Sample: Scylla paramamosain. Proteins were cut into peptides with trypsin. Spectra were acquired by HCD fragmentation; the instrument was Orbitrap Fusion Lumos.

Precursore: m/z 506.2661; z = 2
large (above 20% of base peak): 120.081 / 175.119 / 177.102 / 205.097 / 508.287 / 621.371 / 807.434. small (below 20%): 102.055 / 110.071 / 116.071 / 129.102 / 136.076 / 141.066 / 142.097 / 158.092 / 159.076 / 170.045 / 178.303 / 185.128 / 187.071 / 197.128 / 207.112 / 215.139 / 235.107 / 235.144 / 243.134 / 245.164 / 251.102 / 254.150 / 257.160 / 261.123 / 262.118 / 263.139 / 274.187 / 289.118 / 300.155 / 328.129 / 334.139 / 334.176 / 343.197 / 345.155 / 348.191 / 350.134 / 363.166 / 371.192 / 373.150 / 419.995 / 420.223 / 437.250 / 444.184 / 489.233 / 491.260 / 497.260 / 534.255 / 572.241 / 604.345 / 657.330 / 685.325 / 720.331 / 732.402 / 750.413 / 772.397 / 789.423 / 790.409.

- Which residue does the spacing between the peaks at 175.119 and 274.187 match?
  Taking the difference yields 99.068, in agreement with valine (V), residue mass 99.068.

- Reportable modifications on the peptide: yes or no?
  Modifications to report: none.

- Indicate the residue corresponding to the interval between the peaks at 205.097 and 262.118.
  Peak-to-peak difference 57.021; matches glycine (G), residue mass 57.021.

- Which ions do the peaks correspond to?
  102.06 (imm. E), 120.08 (imm. F), 136.08 (imm. Y), 158.09 (y(1)-NH3), 159.08 (int GE-CO), 175.12 (y(1)), 177.10 (a(2)), 185.13 (int LA), 187.07 (int GE), 205.10 (b(2)), 207.11 (int AY-CO), 215.14 (int EL-CO), 235.11 (int AY), 235.14 (int YV-CO), 243.13 (int EL), 257.16 (y(2)-NH3), 262.12 (b(3)), 263.14 (int YV), 274.19 (y(2)), 300.16 (int GEL), 334.14 (int FGE), 334.18 (int AYV), 348.19 (int LAY), 371.19 (int GELA), 373.15 (b(4)-H2O), 420.22 (y(3)-NH3), 437.25 (y(3)), 491.26 (y(4)-NH3), 497.26 (precursor-H2O++), 508.29 (y(4)), 604.35 (y(5)-NH3), 621.37 (y(5)), 720.33 (b(7)-H2O), 732.40 (y(6)-H2O), 750.41 (y(6)), 789.42 (y(7)-H2O), 790.41 (y(7)-NH3), 807.43 (y(7))

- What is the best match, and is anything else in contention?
  - GFGELAYVR 99%